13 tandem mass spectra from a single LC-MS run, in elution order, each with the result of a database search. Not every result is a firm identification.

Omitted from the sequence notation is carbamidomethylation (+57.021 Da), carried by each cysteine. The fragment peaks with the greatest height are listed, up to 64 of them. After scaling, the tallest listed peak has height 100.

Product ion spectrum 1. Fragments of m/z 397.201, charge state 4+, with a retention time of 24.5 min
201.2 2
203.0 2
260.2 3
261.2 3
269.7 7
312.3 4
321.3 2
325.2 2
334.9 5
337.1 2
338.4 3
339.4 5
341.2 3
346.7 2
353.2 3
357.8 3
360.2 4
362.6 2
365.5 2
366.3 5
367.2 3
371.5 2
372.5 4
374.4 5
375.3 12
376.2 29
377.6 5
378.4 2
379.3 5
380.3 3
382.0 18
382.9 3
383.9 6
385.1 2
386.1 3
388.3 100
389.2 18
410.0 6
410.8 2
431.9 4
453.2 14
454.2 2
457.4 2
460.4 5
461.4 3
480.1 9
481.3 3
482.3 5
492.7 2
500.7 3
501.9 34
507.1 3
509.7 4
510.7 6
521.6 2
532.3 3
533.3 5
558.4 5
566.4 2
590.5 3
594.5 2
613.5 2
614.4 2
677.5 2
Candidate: no peptide assigned

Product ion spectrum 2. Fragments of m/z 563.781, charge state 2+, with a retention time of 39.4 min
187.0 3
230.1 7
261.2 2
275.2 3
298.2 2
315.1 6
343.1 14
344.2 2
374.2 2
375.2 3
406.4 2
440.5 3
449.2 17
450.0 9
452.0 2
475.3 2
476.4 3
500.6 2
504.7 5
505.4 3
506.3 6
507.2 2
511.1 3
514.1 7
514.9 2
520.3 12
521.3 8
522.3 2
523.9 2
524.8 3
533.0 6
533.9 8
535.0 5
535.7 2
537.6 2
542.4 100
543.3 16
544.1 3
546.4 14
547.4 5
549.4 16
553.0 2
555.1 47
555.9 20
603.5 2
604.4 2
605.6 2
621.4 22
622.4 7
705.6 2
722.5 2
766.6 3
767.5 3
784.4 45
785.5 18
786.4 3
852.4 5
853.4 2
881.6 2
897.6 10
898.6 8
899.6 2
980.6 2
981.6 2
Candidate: [+43.0058]-GELYTNMKK
Chance of being right: 85%
Other contenders: another sequence or form, 15%
Explained intensity: 42%
Peak assignments: 230.1 is b2, 275.2 is y2, 343.1 is b3, 449.2 is y7++, 506.3 is b4, 507.2 is b4 isotope, 520.3 is y4, 555.1 is precursor-H2O++, 604.4 is y5-NH3, 621.4 is y5, 622.4 is y5 isotope, 784.4 is y6, 785.5 is y6 isotope, 852.4 is b7, 853.4 is b7 isotope, 897.6 is y7

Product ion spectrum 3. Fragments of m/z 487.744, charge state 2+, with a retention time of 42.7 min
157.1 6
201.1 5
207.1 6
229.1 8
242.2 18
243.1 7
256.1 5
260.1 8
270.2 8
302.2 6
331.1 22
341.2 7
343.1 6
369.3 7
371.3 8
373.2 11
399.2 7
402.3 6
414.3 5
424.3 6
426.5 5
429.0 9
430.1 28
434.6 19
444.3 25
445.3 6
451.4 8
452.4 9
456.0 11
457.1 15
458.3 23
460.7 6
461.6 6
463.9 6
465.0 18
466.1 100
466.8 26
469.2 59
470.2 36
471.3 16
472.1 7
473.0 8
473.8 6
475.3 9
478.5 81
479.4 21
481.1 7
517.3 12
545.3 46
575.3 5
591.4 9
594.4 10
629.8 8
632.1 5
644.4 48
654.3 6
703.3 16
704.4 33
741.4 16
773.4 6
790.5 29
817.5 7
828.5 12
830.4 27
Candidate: [+43.0058]-TGEVSDPVK
Chance of being right: 85%
Other contenders: another sequence or form, 15%
Explained intensity: 32%
Peak assignments: 229.1 is y2-NH3, 331.1 is b3, 343.1 is y3, 430.1 is b4, 458.3 is y4, 478.5 is precursor-H2O++, 517.3 is b5, 545.3 is y5, 632.1 is b6, 644.4 is y6, 773.4 is y7, 828.5 is b8, 830.4 is y8

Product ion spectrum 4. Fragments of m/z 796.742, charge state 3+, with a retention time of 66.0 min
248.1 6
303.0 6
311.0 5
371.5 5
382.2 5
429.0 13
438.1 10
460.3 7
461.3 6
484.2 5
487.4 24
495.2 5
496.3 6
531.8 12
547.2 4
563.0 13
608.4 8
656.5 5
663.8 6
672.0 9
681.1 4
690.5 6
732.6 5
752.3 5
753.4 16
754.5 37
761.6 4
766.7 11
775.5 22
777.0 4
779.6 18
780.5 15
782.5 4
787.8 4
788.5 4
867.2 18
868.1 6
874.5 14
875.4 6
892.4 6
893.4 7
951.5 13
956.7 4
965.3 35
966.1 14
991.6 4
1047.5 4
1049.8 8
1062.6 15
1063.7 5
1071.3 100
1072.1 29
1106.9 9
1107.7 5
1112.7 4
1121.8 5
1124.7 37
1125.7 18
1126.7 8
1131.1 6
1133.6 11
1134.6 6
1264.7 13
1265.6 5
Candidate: [+43.0058]-AAARGGYTTVAAMPNTRPVPDTK
Chance of being right: 55%
Other contenders: another sequence or form, 45%
Peak assignments: 248.1 is y2, 460.3 is y4, 496.3 is b10++, 531.8 is b11++, 563.0 is y10++, 656.5 is y6, 663.8 is y12++, 690.5 is b7, 867.2 is b17++, 874.5 is b9-H2O, 892.4 is b9, 965.3 is b19++, 991.6 is b10, 1062.6 is b11, 1063.7 is b11 isotope, 1071.3 is b21++, 1121.8 is b22++, 1124.7 is y10, 1125.7 is y10 isotope, 1133.6 is b12, 1134.6 is b12 isotope, 1264.7 is b13, 1265.6 is b13 isotope

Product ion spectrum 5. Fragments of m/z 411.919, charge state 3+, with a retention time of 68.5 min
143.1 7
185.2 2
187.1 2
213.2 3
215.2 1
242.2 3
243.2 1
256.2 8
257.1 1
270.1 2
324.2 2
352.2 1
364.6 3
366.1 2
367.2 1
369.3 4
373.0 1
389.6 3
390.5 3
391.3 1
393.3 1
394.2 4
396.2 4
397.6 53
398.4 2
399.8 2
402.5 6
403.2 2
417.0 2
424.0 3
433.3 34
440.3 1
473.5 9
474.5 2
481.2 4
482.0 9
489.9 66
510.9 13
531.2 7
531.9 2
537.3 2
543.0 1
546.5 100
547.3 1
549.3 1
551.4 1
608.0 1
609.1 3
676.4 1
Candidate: [+43.0058]-VLLASHLGRPK
Chance of being right: 80%
Other contenders: another sequence or form, 20%
Peak assignments: 143.1 is b1, 256.2 is b2, 369.3 is b3, 397.6 is y7++, 433.3 is y8++, 489.9 is y9++, 546.5 is y10++

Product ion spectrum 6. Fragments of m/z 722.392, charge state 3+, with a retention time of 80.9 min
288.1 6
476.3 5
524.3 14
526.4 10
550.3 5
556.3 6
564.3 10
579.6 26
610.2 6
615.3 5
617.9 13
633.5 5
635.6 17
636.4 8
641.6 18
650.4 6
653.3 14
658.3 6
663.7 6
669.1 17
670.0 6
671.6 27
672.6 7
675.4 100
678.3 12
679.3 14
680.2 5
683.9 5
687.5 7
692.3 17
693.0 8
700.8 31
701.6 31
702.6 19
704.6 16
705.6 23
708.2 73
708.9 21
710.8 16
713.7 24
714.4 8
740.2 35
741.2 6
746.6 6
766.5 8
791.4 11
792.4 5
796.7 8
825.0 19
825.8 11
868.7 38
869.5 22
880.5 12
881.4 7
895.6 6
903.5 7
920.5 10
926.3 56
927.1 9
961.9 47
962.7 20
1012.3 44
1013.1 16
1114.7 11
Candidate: [+43.0058]-VTADSGIHARPATVLVQTASK
Chance of being right: 80%
Other contenders: another sequence or form, 20%
Peak assignments: 526.4 is b10++, 556.3 is b6-H2O, 579.6 is y17+++, 617.9 is y18+++, 633.5 is y6, 641.6 is y19+++, 671.6 is y13++, 675.4 is y20+++, 687.5 is b7, 710.8 is b14++, 740.2 is y14++, 746.6 is y7, 796.7 is y15++, 825.0 is y16++, 868.7 is y17++, 880.5 is b17++, 895.6 is b9, 926.3 is y18++, 961.9 is y19++, 1012.3 is y20++, 1114.7 is y11

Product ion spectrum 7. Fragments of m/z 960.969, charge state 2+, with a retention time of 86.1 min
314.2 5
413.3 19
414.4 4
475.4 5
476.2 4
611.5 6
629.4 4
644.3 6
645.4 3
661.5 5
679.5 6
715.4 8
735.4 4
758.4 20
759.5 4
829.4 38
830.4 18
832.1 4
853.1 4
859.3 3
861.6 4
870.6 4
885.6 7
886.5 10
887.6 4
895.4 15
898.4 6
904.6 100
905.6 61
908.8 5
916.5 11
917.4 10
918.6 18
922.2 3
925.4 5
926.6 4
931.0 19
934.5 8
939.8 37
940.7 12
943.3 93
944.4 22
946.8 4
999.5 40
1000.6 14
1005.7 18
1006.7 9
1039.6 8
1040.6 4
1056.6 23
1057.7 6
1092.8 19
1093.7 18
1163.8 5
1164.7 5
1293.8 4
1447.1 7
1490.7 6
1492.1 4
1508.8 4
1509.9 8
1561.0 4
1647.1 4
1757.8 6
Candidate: [+43.0058]-AAQVSEEASTPQGFNTLK
Chance of being right: 90%
Explained intensity: 50%
Peak assignments: 314.2 is b3, 413.3 is b4, 414.4 is b4 isotope, 475.4 is y4, 629.4 is b6, 661.5 is y6-H2O, 679.5 is y6, 758.4 is b7, 759.5 is b7 isotope, 829.4 is b8, 830.4 is b8 isotope, 886.5 is y8-H2O, 898.4 is b9-H2O, 904.6 is y8, 905.6 is y8 isotope, 916.5 is b9, 999.5 is b10-H2O, 1000.6 is b10-H2O isotope, 1005.7 is y9, 1006.7 is y9 isotope, 1092.8 is y10, 1508.8 is y14, 1757.8 is b17-NH3

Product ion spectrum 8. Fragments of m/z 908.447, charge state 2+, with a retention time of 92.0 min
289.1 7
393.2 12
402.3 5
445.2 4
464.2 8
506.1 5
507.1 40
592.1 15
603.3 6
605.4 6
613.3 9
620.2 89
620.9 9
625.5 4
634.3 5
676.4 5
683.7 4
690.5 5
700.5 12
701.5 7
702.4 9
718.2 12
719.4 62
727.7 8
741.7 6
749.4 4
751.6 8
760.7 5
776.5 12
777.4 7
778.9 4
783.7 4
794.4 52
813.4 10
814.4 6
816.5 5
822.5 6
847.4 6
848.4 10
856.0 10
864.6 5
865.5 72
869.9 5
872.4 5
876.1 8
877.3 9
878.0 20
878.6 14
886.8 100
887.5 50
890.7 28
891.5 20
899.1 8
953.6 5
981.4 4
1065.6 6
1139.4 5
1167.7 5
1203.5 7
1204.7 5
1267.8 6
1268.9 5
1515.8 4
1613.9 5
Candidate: [+43.0058]-FGDSVTTDHISPAGAIGK
Chance of being right: 35%
Other contenders: another sequence or form, 65%
Peak assignments: 445.2 is y5, 613.3 is y7, 634.3 is y13++, 683.7 is y14++, 700.5 is y8, 701.5 is y8 isotope, 718.2 is y15-H2O++, 751.6 is b7, 813.4 is y9, 814.4 is y9 isotope, 848.4 is b8-H2O, 1065.6 is y11, 1203.5 is b11, 1204.7 is b11 isotope, 1267.8 is y13, 1268.9 is y13 isotope

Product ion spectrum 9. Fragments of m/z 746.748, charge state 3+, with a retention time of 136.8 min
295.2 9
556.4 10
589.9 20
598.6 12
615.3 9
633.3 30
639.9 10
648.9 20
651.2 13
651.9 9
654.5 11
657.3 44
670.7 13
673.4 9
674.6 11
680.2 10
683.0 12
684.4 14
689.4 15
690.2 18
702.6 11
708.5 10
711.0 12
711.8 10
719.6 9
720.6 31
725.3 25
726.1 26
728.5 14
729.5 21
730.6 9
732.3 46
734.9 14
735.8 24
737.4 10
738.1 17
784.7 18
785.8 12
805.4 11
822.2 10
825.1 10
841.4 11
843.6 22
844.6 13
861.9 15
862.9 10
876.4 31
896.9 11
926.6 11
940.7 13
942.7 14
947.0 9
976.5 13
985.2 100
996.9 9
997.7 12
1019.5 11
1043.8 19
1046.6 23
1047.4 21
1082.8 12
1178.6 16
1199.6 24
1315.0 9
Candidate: [+43.0058]-LLPGRMGGEQITVQNLEIVK
Chance of being right: 85%
Other contenders: another sequence or form, 15%
Explained intensity: 30%
Peak assignments: 598.6 is b11++, 648.9 is b12++, 657.3 is y18+++, 843.6 is y7, 844.6 is y7 isotope, 876.4 is b16++, 940.7 is b17++, 942.7 is y8, 985.2 is y18++, 1043.8 is y9, 1046.6 is b19++, 1082.8 is b10

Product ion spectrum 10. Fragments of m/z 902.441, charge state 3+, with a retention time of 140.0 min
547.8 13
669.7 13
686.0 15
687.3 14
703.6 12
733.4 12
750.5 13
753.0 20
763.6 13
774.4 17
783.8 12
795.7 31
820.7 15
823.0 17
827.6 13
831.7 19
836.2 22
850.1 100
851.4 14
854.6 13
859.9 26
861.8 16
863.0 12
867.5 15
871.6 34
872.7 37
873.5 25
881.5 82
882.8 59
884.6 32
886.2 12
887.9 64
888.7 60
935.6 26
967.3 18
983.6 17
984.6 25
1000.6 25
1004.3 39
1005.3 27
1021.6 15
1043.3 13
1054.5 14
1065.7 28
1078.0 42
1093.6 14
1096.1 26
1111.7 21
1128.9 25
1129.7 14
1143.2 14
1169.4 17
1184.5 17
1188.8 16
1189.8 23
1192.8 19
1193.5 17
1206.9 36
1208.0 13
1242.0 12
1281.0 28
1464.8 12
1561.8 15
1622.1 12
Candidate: [+43.0058]-DYETFHQEIEELQQENLQLKK
Chance of being right: 75%
Other contenders: another sequence or form, 25%
Peak assignments: 686.0 is y11++, 750.5 is y12++, 795.7 is y19+++, 850.1 is y20+++, 854.6 is y7-H2O, 871.6 is y14++, 872.7 is y7, 873.5 is y7 isotope, 935.6 is y15++, 983.6 is y8-NH3, 1000.6 is y8, 1004.3 is y16++, 1078.0 is y17++, 1093.6 is b8, 1111.7 is y9-NH3, 1192.8 is y19++, 1206.9 is b9, 1208.0 is b9 isotope, 1242.0 is y10, 1464.8 is b11

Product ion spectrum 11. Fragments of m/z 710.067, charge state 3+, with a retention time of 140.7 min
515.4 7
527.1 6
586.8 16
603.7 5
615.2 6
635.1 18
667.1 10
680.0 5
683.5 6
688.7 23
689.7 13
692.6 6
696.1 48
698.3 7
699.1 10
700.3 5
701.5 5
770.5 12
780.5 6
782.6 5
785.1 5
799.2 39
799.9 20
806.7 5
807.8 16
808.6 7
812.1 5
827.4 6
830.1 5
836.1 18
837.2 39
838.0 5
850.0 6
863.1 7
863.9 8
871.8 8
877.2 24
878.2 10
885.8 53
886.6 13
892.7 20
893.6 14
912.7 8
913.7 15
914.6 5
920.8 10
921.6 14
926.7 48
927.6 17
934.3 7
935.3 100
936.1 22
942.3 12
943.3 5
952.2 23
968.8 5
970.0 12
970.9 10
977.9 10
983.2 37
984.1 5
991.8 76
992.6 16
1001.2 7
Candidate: no confident match

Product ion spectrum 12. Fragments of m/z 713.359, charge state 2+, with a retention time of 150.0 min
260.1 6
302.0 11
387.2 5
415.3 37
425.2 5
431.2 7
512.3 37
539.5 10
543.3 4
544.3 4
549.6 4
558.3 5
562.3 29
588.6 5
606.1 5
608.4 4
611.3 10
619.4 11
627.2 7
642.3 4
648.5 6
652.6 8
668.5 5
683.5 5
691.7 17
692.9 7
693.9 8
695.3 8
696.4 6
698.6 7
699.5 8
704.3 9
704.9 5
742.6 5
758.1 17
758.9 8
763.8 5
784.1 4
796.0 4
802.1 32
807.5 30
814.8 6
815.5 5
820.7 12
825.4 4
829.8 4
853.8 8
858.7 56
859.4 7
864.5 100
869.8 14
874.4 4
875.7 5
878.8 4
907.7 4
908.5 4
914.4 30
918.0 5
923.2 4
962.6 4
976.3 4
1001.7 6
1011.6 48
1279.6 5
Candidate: [+43.0058]-EELFGPVVSFMK
Chance of being right: 90%
Explained intensity: 50%
Peak assignments: 260.1 is y2-H2O, 302.0 is b2, 387.2 is a3, 415.3 is b3, 425.2 is y3, 512.3 is y4, 544.3 is b4-H2O, 562.3 is b4, 611.3 is y5, 619.4 is b5, 704.3 is precursor-H2O++, 807.5 is y7, 864.5 is y8, 914.4 is b8, 1011.6 is y9, 1279.6 is b11

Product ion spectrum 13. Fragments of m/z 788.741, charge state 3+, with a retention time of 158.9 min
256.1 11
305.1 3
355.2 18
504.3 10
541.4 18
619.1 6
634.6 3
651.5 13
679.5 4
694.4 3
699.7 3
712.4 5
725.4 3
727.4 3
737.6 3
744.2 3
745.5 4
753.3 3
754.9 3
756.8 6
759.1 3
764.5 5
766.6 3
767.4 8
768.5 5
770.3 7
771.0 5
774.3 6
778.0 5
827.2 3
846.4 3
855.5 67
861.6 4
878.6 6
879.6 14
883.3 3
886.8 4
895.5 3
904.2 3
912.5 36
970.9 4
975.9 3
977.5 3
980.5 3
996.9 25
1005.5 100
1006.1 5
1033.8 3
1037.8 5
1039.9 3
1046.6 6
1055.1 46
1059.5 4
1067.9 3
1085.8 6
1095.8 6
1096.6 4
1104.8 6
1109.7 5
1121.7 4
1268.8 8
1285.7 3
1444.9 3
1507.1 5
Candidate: [+43.0058]-LVVWNGPMGVFEIDLFAQGTK
Chance of being right: 85%
Other contenders: another sequence or form, 15%
Explained intensity: 69%
Peak assignments: 256.1 is b2, 355.2 is b3, 504.3 is y5, 541.4 is b4, 651.5 is y6, 694.4 is b6-H2O, 712.4 is b6, 764.5 is y7, 827.2 is y15++, 855.5 is y16++, 879.6 is y8, 912.5 is y17++, 980.5 is b9-NH3, 996.9 is y18-NH3++ or y18-H2O++, 1005.5 is y18++, 1055.1 is y19++, 1104.8 is y20++, 1109.7 is b20++, 1121.7 is y10, 1268.8 is y11

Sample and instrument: Organism: Bacillus subtilis subsp. subtilis str. 168. Sample details: strain: 168 trp+; material: cells; extract: Lys-C digest; method: LTQ Orbitrap Elite, CID. Fragmentation = CID. Expect fragment mass errors of up to 0.5 m/z.